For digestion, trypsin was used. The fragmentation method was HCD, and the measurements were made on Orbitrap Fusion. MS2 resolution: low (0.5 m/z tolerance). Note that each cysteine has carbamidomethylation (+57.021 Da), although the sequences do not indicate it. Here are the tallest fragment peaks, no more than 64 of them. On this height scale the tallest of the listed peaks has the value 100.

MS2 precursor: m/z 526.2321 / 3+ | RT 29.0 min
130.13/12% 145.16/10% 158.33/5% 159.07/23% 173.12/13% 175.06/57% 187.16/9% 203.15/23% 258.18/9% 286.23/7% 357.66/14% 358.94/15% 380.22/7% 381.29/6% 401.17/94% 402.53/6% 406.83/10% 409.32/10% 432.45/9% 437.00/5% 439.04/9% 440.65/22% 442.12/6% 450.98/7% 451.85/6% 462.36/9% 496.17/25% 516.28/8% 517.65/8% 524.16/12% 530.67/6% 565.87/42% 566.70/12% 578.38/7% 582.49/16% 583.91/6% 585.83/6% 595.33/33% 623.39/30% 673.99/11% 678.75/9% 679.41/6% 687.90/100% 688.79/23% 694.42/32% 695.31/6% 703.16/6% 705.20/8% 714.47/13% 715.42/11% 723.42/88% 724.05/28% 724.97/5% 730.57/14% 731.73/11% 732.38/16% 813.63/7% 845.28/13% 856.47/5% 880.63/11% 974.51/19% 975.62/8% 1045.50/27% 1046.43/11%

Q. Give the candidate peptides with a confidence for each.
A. MAEDAWNSRDPER
Conf.: firm
Could also be: none

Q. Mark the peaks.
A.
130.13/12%[unassigned] 145.16/10%[unassigned] 158.33/5%[unassigned] 159.07/23%[imm. W] 173.12/13%[unassigned] 175.06/57%[y1] 187.16/9%[unassigned] 203.15/23%[b2] 258.18/9%[unassigned] 286.23/7%[unassigned] 357.66/14%[unassigned] 358.94/15%[unassigned] 380.22/7%[y6^2] 381.29/6%[unassigned] 401.17/94%[y3] 402.53/6%[unassigned] 406.83/10%[unassigned] 409.32/10%[unassigned] 432.45/9%[unassigned] 437.00/5%[unassigned] 439.04/9%[unassigned] 440.65/22%[unassigned] 442.12/6%[unassigned] 450.98/7%[unassigned] 451.85/6%[unassigned] 462.36/9%[unassigned] 496.17/25%[unassigned] 516.28/8%[y4] 517.65/8%[unassigned] 524.16/12%[unassigned] 530.67/6%[unassigned] 565.87/42%[y9^2] 566.70/12%[unassigned] 578.38/7%[unassigned] 582.49/16%[unassigned] 583.91/6%[unassigned] 585.83/6%[unassigned] 595.33/33%[unassigned] 623.39/30%[y10^2] 673.99/11%[unassigned] 678.75/9%[unassigned] 679.41/6%[unassigned] 687.90/100%[y11^2] 688.79/23%[unassigned] 694.42/32%[unassigned] 695.31/6%[unassigned] 703.16/6%[unassigned] 705.20/8%[unassigned] 714.47/13%[y12-H2O^2] 715.42/11%[unassigned] 723.42/88%[y12^2] 724.05/28%[unassigned] 724.97/5%[unassigned] 730.57/14%[unassigned] 731.73/11%[unassigned] 732.38/16%[unassigned] 813.63/7%[unassigned] 845.28/13%[unassigned] 856.47/5%[unassigned] 880.63/11%[unassigned] 974.51/19%[unassigned] 975.62/8%[unassigned] 1045.50/27%[unassigned] 1046.43/11%[unassigned]

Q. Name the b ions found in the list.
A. b2.

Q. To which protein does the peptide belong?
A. Nuclear transport factor 2 family protein (KEC54_17210, A0AAX3WB16), residues 20 to 32; the same sequence is also encoded elsewhere (other genes: 2).